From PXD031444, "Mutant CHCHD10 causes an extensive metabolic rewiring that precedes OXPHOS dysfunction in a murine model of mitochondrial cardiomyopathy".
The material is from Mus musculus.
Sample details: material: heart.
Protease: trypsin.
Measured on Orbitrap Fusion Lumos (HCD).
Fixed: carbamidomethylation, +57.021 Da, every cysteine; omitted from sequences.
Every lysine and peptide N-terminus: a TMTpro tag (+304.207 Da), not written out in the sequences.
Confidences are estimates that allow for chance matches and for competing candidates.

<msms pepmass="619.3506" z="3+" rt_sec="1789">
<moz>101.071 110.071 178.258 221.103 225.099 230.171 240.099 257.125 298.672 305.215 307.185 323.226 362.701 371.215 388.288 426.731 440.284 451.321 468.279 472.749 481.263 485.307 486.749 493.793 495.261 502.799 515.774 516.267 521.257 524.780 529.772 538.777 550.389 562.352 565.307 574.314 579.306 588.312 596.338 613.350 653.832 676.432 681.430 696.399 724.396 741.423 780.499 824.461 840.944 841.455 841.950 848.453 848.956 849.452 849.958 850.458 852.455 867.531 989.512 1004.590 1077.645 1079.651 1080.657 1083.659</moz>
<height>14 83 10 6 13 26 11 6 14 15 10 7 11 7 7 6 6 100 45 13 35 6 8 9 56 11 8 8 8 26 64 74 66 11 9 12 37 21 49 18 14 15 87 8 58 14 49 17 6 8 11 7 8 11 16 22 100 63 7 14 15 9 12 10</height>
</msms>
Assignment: YQQQHSVMVK 99%
Calculated mass: 1855.0271 Da | Bonds covered: 9 of 9 | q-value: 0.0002 | Protein: Peroxisomal biogenesis factor 19 (Pex19, Q8VCI5) | Species: Mus musculus | Residues whose order the peaks leave open: none
Assignments:
* 101.071 = imm(Q)
* 110.071 = imm(H)
* 225.099 = HS internal
* 257.125 = QQ internal
* 305.215 = whole tag
* 440.284 = a1
* 451.321 = y1
* 468.279 = b1
* 486.749 = b5-NH3^2+
* 493.793 = y6-H2O^2+
* 495.261 = b5^2+
* 502.799 = y6^2+
* 529.772 = b6-H2O^2+
* 538.777 = b6^2+
* 550.389 = y2
* 579.306 = b2-NH3
* 588.312 = b7^2+
* 596.338 = b2
* 613.350 = p-H2O^3+
* 653.832 = b8^2+
* 681.430 = y3
* 696.399 = a3
* 724.396 = b3
* 780.499 = y4
* 824.461 = a4
* 852.455 = b4
* 867.531 = y5
* 989.512 = b5
* 1004.590 = y6